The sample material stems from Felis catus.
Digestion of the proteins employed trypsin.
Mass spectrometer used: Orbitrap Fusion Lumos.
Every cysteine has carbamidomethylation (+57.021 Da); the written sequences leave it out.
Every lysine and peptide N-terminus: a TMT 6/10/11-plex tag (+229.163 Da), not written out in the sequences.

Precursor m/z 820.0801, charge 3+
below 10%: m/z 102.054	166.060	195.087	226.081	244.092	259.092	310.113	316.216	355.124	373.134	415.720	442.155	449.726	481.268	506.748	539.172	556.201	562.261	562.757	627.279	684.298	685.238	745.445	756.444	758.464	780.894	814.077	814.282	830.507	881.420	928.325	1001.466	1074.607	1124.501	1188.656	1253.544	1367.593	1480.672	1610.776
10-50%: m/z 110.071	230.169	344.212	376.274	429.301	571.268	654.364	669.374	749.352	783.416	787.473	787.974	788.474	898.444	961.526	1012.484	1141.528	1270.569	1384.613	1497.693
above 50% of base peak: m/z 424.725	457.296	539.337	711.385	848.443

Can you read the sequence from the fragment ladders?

Taking the precursor at m/z 820.0801 with its charge of 3+, we get a neutral mass of 2457.218 Da.

y series from the C-terminal end, starting value H2O + H+ (19.018):
y1 376.274: +357.256 = K(+229.16)
y2 539.337: +163.063 = Y
y3 654.364: +115.027 = D
y4 711.385: +57.021 = G
y5 848.443: +137.058 = H
y6 961.526: +113.083 = L/I
y7 1074.607: +113.081 = L/I
y8 1188.656: +114.049 = N
Step from the last y ion to MH+: 1269.57 = residues not identified by this step

b ladder (N-terminus first), start = proton (1.007):
b1 344.212: +343.205 = N with the terminal +229.16
b2 457.296: +113.084 = L/I
b4 669.374: +212.078 = possibly D + P
b5 783.416: +114.042 = N
b6 898.444: +115.028 = D
b7 1012.484: +114.040 = N
b8 1141.528: +129.044 = E
b9 1270.569: +129.041 = E
b10 1384.613: +114.044 = N
b11 1497.693: +113.080 = L/I
b12 1610.776: +113.083 = L/I

Sequence with mass gaps: NL<gap 212.078>NDNEENLLHGDYK. I and L are not distinguished.

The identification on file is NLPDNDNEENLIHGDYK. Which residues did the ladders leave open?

212.078 = PD (calculated 212.080)
Its calculated mass is 2457.218 Da, and the precursor gives 2457.218.

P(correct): 99%
Ion assignments: 102.054 = immonium E | 110.071 = immonium H | 195.087 = int. HG | 226.081 = int. NE-H2O | 230.169 = cleaved tag | 244.092 = int. NE | 259.092 = int. EE | 310.113 = int. HGD | 316.216 = a1 | 344.212 = b1 | 355.124 = int. NEE-H2O | 373.134 = int. NEE | 376.274 = y1 | 415.720 = y5-H2O^2+ | 424.725 = y5^2+ | 429.301 = a2 | 442.155 = int. PDND | 457.296 = b2 | 481.268 = y6^2+ | 539.337 = y2 | 556.201 = int. PDNDN | 654.364 = y3 | 669.374 = b4 | 685.238 = int. PDNDNE | 711.385 = y4 | 780.894 = y11^2+ | 783.416 = b5 | 814.077 = precursor-H2O^3+ | 848.443 = y5 | 881.420 = b6-NH3 | 898.444 = b6 | 961.526 = y6 | 1001.466 = y15^2+ | 1012.484 = b7 | 1074.607 = y7 | 1124.501 = b8-NH3 | 1141.528 = b8 | 1188.656 = y8 | 1253.544 = b9-NH3 | 1270.569 = b9 | 1367.593 = b10-NH3 | 1384.613 = b10 | 1480.672 = b11-NH3 | 1497.693 = b11 | 1610.776 = b12